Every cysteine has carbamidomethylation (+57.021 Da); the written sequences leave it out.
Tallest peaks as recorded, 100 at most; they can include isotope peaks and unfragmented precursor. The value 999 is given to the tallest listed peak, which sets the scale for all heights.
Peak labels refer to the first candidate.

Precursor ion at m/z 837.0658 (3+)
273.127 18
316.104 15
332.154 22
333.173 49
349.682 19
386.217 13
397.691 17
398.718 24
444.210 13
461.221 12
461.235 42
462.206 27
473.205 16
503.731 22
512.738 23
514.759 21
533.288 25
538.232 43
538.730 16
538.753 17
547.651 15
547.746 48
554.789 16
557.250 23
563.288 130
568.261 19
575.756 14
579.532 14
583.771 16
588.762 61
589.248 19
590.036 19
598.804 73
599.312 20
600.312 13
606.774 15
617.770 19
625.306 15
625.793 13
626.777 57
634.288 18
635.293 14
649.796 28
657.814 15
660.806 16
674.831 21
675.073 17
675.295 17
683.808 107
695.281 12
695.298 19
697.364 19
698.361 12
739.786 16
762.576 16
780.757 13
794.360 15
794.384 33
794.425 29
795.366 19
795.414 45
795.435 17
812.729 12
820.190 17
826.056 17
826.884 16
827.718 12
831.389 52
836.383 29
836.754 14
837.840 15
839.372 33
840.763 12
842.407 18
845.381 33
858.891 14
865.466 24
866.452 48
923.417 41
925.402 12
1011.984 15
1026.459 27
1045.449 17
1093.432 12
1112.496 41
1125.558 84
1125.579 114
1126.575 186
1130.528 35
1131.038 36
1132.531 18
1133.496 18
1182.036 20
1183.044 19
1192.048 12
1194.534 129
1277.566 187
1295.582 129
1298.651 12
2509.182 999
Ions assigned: 333.17 = y3; 461.24 = y4; 697.36 = y6; 794.43 = y7; 865.47 = y8; 514.76 = y9^2; 1125.58 = y10; 563.29 = y10^2; 598.80 = y11^2; 695.30 = b6; 794.36 = b7; 397.69 = b7^2; 923.42 = b8; 462.21 = b8^2; 512.74 = b9^2; 606.77 = b11^2; 1182.04 = b22^2; 444.21 = y4-17; 503.73 = b9-18^2; 1194.53 = b11-18; 1295.58 = b12-18; 683.81 = b13-18^2; 831.39 = p-17^3; 2509.18 = p; 698.36 = y6 13C; 795.44 = y7 13C
Match: HLGEEEVETSTTAPYAPHVQADK - almost certain
Formula: C108H165N29O40
Backbone bonds with an ion: 14 of 22
Source protein: histidine kinase (CCNA_03333, A0A0H3CD01)
Position in protein: 655-677
Observed mass: 2508.176 Da

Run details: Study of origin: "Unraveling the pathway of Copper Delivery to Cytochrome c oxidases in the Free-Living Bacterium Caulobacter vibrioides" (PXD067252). Organism(s): Caulobacter vibrioides NA1000. Sample details: strain: NA1000; material: whole cells. The proteins had been digested by trypsin. The instrument was timsTOF Pro.